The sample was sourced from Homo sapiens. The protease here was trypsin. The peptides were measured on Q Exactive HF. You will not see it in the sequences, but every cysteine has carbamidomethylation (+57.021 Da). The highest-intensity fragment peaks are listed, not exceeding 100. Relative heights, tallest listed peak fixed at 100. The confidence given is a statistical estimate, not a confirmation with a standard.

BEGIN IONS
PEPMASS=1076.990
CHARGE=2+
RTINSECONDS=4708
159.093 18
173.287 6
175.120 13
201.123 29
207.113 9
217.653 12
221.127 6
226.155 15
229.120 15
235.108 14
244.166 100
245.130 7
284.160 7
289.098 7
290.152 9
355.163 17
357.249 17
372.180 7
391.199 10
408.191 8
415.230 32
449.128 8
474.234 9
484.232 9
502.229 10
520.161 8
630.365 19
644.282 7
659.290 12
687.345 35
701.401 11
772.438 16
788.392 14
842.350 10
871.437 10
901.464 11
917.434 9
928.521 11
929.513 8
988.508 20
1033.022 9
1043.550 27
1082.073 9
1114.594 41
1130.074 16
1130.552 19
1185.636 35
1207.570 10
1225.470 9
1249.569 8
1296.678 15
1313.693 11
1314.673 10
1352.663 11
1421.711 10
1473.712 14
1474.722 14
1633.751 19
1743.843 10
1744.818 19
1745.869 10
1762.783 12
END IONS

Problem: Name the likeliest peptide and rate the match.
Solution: AAFTECCQAADK[Formyl]AACLLPK (prob. 0.90)

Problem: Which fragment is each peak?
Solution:
  244.17 y2+
  1114.59 y10+
  1185.64 y11+
  1043.55 y9+
  1633.75 y14+
  630.37 y5+
  357.25 y3+
  772.44 y7+
  226.16 y2-H2O+
  1296.68 y12-NH3+
  1474.72 y13+ M+1
  1473.71 y13+
  1762.78 y15+
  1313.69 y12+
  701.40 y6+
  928.52 y8+
  391.20 b4+
  502.23 b5-H2O+
  290.15 b3+
  1225.47 b11+
  520.16 CCQA internal
  449.13 CCQ internal
  289.10 CQ internal

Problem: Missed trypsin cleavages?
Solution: It has none.